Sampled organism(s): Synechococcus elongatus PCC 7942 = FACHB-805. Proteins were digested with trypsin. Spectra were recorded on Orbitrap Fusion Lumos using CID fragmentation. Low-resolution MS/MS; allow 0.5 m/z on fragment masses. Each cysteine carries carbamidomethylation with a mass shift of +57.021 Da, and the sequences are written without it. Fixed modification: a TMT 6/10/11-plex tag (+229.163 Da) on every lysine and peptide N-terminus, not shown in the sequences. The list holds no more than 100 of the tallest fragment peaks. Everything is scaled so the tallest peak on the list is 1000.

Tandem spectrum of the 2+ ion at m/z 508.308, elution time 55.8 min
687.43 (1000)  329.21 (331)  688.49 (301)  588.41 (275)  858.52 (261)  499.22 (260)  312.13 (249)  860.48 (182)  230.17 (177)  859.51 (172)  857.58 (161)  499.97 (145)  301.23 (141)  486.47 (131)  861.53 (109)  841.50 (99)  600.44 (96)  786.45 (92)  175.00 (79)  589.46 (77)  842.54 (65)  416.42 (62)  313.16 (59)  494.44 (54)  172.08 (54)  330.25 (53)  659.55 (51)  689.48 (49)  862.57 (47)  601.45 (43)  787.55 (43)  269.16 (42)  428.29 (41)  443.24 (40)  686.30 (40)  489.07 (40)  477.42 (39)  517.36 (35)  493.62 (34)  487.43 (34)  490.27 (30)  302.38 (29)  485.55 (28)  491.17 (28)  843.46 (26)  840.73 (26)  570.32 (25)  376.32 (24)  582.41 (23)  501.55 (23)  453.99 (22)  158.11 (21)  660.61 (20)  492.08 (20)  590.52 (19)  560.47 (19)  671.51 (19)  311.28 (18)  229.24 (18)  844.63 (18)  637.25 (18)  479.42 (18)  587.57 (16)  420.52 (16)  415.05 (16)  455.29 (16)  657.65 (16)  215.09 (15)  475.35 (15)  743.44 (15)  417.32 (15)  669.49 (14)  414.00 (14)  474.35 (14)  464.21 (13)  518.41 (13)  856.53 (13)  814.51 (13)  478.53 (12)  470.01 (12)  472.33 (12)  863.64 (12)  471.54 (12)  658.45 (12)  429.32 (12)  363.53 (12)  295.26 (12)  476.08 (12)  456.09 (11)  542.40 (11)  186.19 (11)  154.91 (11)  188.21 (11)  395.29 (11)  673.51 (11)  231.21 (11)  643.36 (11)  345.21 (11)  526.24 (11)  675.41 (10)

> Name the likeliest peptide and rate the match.
1) VSTAVPGR (99%)

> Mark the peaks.
158.11	y1-NH3
175.00	y1
301.23	a1
312.13	y3-NH3
329.21	y3 or b1
416.42	b2
417.32	b2 M+1
428.29	y4
429.32	y4 M+1
517.36	b3
518.41	b3 M+1
570.32	b4-H2O
582.41	y6-H2O
588.41	b4
589.46	b4 M+1
600.44	y6
601.45	y6 M+1
687.43	y7
688.49	y7 M+1
841.50	b7
842.54	b7 M+1

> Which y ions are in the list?
y1, y4, y6 and y7.